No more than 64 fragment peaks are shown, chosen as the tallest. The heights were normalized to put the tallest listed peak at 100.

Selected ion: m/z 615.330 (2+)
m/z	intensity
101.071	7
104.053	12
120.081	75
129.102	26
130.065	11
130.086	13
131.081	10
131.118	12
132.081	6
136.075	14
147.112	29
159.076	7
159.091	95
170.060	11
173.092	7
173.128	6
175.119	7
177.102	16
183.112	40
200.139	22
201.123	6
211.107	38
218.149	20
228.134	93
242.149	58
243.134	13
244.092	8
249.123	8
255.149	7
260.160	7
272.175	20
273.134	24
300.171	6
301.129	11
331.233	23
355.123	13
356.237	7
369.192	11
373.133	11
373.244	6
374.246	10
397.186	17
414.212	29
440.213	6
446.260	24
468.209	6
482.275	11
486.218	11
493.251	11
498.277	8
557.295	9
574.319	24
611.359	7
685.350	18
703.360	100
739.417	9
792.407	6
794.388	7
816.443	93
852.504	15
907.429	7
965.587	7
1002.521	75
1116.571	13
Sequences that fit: {"LNWLEQDLAK": "99%"}
Modifications: none
Share of listed intensity explained: 67%
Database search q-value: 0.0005
Peaks accounted for: 147.112 is y1 +K, 218.149 is y2 +A, 331.233 is y3 +L, 446.260 is y4 +D, 574.319 is y5 +Q, 703.360 is y6 +E, 816.443 is y7 +L, 1002.521 is y8 +W, 1116.571 is y9 +N, 228.134 is b2 +LN, 414.212 is b3 +W, 129.102 is y1-H2O, 130.086 is y1-NH3, 201.123 is y2-NH3, 557.295 is y5-NH3, 685.350 is y6-H2O, 493.251 is y8-NH3++, 211.107 is b2-NH3, 397.186 is b3-NH3, 200.139 is a2, 243.134 is internal LE, 244.092 is internal QD, 272.175 is internal WL-CO, 273.134 is internal NW-CO, 300.171 is internal WL, 301.129 is internal NW, 355.123 is internal EQD-H2O, 373.133 is internal EQD, 486.218 is internal LEQD, 101.071 is immonium Q, 159.091 is immonium W

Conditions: The sample material stems from Actinia fragacea. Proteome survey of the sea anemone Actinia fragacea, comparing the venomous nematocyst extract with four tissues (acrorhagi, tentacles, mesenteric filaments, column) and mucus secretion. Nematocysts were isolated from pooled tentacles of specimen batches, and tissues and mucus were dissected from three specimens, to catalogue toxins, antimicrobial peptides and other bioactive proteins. Digestion enzyme: trypsin. The measurements were made on Q Exactive HF.